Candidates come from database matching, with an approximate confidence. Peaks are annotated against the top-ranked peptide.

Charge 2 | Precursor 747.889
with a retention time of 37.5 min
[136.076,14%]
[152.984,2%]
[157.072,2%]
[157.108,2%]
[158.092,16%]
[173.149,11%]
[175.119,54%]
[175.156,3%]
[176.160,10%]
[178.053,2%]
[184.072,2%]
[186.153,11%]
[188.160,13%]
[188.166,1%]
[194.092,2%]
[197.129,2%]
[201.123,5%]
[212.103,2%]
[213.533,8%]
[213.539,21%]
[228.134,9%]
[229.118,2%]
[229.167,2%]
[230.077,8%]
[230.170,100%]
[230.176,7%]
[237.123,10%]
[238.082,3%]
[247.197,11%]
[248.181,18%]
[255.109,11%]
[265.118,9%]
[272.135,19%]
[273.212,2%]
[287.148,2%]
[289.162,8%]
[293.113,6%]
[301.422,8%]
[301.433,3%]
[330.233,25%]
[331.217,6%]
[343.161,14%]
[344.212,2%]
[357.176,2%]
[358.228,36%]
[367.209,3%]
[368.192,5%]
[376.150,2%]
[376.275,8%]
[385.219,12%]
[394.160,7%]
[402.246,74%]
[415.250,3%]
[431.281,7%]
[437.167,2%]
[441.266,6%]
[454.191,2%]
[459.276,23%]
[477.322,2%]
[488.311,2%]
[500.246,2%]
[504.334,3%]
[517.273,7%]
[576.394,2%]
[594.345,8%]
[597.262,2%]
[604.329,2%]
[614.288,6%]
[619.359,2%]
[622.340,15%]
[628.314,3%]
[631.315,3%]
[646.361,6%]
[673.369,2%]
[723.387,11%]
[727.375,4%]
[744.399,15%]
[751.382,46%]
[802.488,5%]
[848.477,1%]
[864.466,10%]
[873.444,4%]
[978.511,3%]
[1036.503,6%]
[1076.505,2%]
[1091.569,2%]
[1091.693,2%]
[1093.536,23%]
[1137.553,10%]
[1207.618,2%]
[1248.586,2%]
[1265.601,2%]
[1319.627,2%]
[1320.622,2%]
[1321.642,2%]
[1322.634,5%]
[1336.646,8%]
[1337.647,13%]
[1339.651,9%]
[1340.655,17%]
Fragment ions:
* 175.119 = y1 +R
* 289.162 = y2 +N
* 402.246 = y3 +L
* 517.273 = y4 +D
* 631.315 = y5 +N
* 744.399 = y6 +L
* 873.444 = y7 +E
* 1036.503 = y8 +Y
* 1137.553 = y9 +T
* 358.228 = b1 +(tmt)-Q
* 459.276 = b2 +T
* 622.340 = b3 +Y
* 751.382 = b4 +E
* 864.466 = b5 +L
* 978.511 = b6 +N
* 1093.536 = b7 +D
* 157.108 = y1-H2O
* 158.092 = y1-NH3
* 272.135 = y2-NH3
* 385.219 = y3-NH3
* 500.246 = y4-NH3
* 614.288 = y5-NH3
* 727.375 = y6-NH3
* 441.266 = b2-H2O
* 604.329 = b3-H2O
* 1076.505 = b7-NH3
* 330.233 = a1
* 431.281 = a2
* 594.345 = a3
* 723.387 = a4
* 201.123 = DL-CO internal
* 228.134 = LN internal
* 229.118 = DL internal
* 230.077 = ND internal
* 237.123 = TY-CO internal
* 265.118 = TY internal
* 293.113 = YE internal
* 343.161 = LND internal
* 357.176 = ELN internal
* 376.150 = TYE-H2O internal
* 394.160 = TYE internal
* 136.076 = imm(Y)
* 230.170 = whole tag
Peptide call: (tmt)-QTYELNDLNR, probability 0.99
Molecular formula: C61[13C]4H104N17[15N]O22 | Calculated monoisotopic mass: 1493.7677 Da | Bonds covered: 9 of 9 | Measured neutral mass: 1493.763 Da | Stretches of unproven order: none

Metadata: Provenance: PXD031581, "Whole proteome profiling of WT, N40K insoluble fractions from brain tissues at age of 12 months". The sample is from Mus musculus. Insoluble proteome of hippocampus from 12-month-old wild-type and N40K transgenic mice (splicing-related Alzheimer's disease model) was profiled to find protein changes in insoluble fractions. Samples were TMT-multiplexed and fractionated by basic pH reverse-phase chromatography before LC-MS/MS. Experimental condition: run type: fraction series; material: hippocampus; time: 12 months of age; extract: RIPA-insoluble fraction (8 M urea, 2% SDS); tmt mix: wild type and N40K transgenic; fraction: 29. Proteins were cut into peptides with trypsin. MS/MS on Q Exactive HF, fragmentation by HCD.